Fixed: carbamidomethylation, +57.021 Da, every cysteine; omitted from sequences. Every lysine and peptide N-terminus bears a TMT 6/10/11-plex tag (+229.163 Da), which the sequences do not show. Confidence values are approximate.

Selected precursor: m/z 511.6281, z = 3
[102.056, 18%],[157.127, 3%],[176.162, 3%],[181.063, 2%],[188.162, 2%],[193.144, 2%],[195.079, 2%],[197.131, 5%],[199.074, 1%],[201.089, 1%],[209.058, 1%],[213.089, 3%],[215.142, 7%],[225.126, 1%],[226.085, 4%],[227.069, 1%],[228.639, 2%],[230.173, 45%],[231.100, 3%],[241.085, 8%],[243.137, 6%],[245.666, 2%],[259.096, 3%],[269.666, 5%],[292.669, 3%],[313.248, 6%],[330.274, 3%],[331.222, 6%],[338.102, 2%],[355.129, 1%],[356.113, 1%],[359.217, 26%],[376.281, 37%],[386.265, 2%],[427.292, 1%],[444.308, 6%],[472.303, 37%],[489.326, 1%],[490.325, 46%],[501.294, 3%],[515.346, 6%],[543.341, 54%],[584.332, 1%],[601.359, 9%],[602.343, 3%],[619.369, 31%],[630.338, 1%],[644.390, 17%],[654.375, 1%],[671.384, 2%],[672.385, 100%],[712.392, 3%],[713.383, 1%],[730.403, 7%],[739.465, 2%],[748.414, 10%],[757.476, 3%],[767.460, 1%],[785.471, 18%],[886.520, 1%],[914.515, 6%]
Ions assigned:
y_1: 376.281
y_2: 490.325
y_2 2+: 245.666
y_3: 619.369
y_4: 748.414
b_1: 359.217
b_2: 472.303
b_3: 543.341
b_4: 672.385
b_5: 785.471
b_6: 914.515
y_3-H2O: 601.359
y_3-NH3: 602.343
y_4-H2O: 730.403
b_4-H2O: 654.375
b_5-H2O: 767.460
a_1: 331.222
a_2: 444.308
a_3: 515.346
a_4: 644.390
a_5: 757.476
a_6: 886.520
int AE: 201.089
int EL-CO: 215.142
int EL-H2O: 225.126
int EE-CO: 231.100
int EE-H2O: 241.085
int EL: 243.137
int EE: 259.096
E immonium: 102.056
whole tag: 230.173
Leading candidate: ELAELEENK (99%)
Modified residues: only the fixed ones | Molecular formula: C61[13C]8H115N13[15N]2O23 | Precursor error: +8.2 ppm | Matched intensity: 88% | Cleavages seen: 8 of 8 | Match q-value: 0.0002 | Protein match: YlqD protein (Dhaf_0715, B8FVZ3) | Protein positions: 38-46

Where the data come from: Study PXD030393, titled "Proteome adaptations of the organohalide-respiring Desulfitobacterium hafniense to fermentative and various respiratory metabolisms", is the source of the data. Organism(s): Desulfitobacterium hafniense DCB-2. Recorded for this sample: strain: DCB-2; material: cells; extract: OFF-Gel peptide fraction; fraction: 01. The digest was prepared with trypsin. Mass spectrometer Orbitrap Fusion Lumos, fragmentation HCD.